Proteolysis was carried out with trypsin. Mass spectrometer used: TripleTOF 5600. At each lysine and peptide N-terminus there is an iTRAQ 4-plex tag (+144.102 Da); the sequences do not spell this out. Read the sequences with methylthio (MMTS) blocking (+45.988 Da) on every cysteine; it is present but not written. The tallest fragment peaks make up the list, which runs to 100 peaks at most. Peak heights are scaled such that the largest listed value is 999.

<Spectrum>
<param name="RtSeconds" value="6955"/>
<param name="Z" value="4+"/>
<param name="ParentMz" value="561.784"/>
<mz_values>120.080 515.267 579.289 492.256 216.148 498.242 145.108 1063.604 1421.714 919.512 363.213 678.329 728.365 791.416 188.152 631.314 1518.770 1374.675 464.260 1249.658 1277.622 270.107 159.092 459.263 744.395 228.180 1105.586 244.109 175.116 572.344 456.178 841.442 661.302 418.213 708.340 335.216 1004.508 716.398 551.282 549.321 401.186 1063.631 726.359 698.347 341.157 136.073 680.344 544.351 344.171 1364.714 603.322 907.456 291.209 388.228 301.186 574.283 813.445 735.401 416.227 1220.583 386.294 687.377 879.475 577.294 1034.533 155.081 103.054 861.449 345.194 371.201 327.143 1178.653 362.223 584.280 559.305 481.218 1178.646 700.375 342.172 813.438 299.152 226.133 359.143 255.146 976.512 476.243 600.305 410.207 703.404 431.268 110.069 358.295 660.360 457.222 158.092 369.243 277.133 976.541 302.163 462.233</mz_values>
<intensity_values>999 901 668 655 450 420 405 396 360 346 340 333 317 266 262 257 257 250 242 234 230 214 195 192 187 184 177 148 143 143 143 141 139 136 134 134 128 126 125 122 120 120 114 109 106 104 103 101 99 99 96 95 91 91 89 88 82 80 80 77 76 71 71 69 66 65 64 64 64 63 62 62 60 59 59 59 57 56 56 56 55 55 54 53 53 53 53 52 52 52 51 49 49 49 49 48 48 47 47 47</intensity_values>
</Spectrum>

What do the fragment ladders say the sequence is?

Neutral mass 2243.107 Da (precursor m/z 561.784, 4+).

y series | from C-terminus | start H2O + H+ (19.018):
y1 175.116: +156.098 = R
y3 418.213: +243.097 = a gap, perhaps D + Q, or E + N, or G + W
y4 515.267: +97.054 = P
y5 678.329: +163.062 = Y
y6 791.416: +113.087 = L/I
y7 1063.604: +272.188 = K(+144.10)
y8 1178.646: +115.042 = D
y? 1364.714: +186.068 = a gap, perhaps W, or A + D, or E + G
y? 1518.770: +154.056 = a gap, perhaps G + P
Whole peptide (MH+) minus the last y ion: 725.34 = unidentified residues

Here is the b series, read from the N-terminus and starting from a proton (1.007):
b1 216.148: +215.141 = A with the terminal +144.10
b2 363.213: +147.065 = F
b3 492.256: +129.043 = E
b4 579.289: +87.033 = S
b5 726.359: +147.070 = F

Partial sequence: AFESF<154.056><186.068>DKLYP<243.097>R. L stands for leucine or isoleucine, which have the same mass.

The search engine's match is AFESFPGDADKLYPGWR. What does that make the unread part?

Gap 154.056 -> PG (154.074)
Gap 186.068 -> DA (186.064)
Gap 243.097 -> GW (243.101)
The whole peptide comes to 2243.125 Da, against 2243.107 measured.

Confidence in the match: 99%
Assignments: 175.116 (y1), 418.213 (y3), 515.267 (y4), 678.329 (y5), 791.416 (y6), 1063.604 (y7), 1178.646 (y8), 1249.658 (y9), 1364.714 (y10), 1421.714 (y11), 1518.770 (y12), 216.148 (b1), 363.213 (b2), 492.256 (b3), 579.289 (b4), 726.359 (b5), 158.092 (y1-NH3), 344.171 (y2-NH3), 401.186 (y3-NH3), 498.242 (y4-NH3), 661.302 (y5-NH3), 708.340 (b5-H2O), 188.152 (a1), 335.216 (a2), 464.260 (a3), 155.081 (int PG), 244.109 (int GW), 270.107 (int PGD), 341.157 (int PGW), 388.228 (int DK), 459.263 (int ADK), 728.365 (int PGDADK), 120.080 (imm(F)), 136.073 (imm(Y)), 159.092 (imm(W)), 145.108 (tag ion)